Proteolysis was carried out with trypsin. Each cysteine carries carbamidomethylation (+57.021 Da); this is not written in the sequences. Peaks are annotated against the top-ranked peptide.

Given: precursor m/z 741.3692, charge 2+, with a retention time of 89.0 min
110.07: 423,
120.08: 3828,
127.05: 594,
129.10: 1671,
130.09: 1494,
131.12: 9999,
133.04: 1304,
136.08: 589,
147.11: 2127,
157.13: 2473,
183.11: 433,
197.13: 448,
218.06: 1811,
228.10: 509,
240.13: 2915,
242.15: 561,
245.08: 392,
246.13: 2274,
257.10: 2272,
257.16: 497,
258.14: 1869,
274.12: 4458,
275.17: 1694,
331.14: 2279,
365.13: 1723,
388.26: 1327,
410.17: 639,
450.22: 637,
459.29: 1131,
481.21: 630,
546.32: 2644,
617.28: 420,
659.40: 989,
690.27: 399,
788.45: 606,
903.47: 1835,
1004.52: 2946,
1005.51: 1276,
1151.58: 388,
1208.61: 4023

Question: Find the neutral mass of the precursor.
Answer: 1480.724 Da, which is the difference m/z − 1.00728 multiplied by 2.

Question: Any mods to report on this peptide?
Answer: None to report.

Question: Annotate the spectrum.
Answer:
m/z 147.11: y(1) +K
m/z 275.17: y(2) +Q
m/z 388.26: y(3) +I
m/z 459.29: y(4) +A
m/z 546.32: y(5) +S
m/z 659.40: y(6) +I
m/z 788.45: y(7) +E
m/z 903.47: y(8) +D
m/z 1004.52: y(9) +T
m/z 1151.58: y(10) +F
m/z 1208.61: y(11) +G
m/z 274.12: b(2) +LC
m/z 331.14: b(3) +G
m/z 129.10: y(1)-H2O
m/z 130.09: y(1)-NH3
m/z 257.16: y(2)-H2O
m/z 258.14: y(2)-NH3
m/z 246.13: a(2)
m/z 218.06: internal-CG
m/z 242.15: internal-IQ
m/z 245.08: internal-DE
m/z 365.13: internal-CGF
m/z 120.08: Imm-F
m/z 133.04: Imm-C(cam)

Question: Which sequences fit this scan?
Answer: {"LCGFTDEISAIQK": "99%"}

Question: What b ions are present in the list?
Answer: b2 and b3.

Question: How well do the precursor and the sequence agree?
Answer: That is an error of +0.4 ppm, since the calculated m/z is 741.3689.